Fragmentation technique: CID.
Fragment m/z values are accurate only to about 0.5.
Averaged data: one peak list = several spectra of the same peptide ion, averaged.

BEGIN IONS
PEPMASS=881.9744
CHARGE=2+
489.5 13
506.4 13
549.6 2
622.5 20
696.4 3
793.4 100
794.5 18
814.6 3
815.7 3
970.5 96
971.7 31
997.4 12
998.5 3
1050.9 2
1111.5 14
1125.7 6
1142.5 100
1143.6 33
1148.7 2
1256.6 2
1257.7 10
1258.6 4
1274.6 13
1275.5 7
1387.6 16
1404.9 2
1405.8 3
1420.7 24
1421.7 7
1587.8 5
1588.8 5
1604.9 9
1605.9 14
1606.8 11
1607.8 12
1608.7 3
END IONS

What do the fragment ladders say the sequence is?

The neutral mass of the precursor (m/z 881.9744, 2+) is 1761.934 Da.

Starting from water plus a proton (19.018), the y series reads from the C-terminus:
y2 489.5: +470.5 = a mass that would fit K(+229.16) + L/I
y(n) 970.5: +481.0 = residues left unassigned
y(n) 1142.5: +172.0 = a mass that would fit A + T, or D + G
y(n) 1257.7: +115.2 = D
y(n) 1420.7: +163.0 = Y
From the final y ion to the whole peptide (MH+): 342.2 = L/I with the terminal +229.16

Series: b; read from: N-terminus; start: a proton (1.007):
b2 506.4: +505.4 = a mass that would fit E + F, or E + M(+15.99), or L/I + Y, after taking off the terminal +229.16
b(n) 793.4: +287.0 = a mass that would fit M + R, or T + W
b(n) 997.4: +204.0 = a mass that would fit C + T, or F + G, or G + M(+15.99)
b(n) 1111.5: +114.1 = N
b(n) 1274.6: +163.1 = Y
b(n) 1387.6: +113.0 = L/I
Remaining mass between the last b ion and MH+ - H2O: 357.3 = K(+229.16)

That gives (tmt)-LYD<172.0><204.0>NYLK(tmt); these steps do not settle the rest. Read L as L or I.

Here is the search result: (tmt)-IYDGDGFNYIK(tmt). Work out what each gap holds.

GD accounts for the 172.0 gap (calc. 172.048).
GF accounts for the 204.0 gap (calc. 204.090).
Its calculated mass is 1761.934 Da, and the precursor gives 1761.934.

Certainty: high
Marked peaks: [(489.5, "y2"), (506.4, "b2"), (793.4, "b5"), (794.5, "b5 M+1"), (970.5, "y6"), (971.7, "y6 M+1"), (997.4, "b7"), (998.5, "b7 M+1"), (1111.5, "b8"), (1125.7, "y8-NH3"), (1142.5, "y8"), (1143.6, "y8 M+1"), (1256.6, "b9-H2O"), (1257.7, "y9"), (1258.6, "y9 M+1"), (1274.6, "b9"), (1275.5, "b9 M+1"), (1387.6, "b10"), (1420.7, "y10"), (1421.7, "y10 M+1")]